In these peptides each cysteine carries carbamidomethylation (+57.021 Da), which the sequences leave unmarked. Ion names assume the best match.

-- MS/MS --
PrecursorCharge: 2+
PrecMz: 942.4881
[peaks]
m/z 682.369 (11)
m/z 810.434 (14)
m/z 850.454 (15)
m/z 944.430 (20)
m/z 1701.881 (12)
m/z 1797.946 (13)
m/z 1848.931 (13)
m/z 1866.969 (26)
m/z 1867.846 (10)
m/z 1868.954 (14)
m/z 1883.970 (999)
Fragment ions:
850.45	y14^2
682.37	b6
810.43	b7 +Q
1883.97	precursor
Interpretation: SPPSVK(hib)QNSLDEDLIR - 35%
Precursor neutral mass: 1882.962 Da

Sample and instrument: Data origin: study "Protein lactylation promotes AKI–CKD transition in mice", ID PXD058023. The sample material stems from Mus musculus. The peptides result from digestion with trypsin. Recorded on timsTOF Pro. Where isotope peaks gave a fragment's charge, it was converted to its singly charged m/z.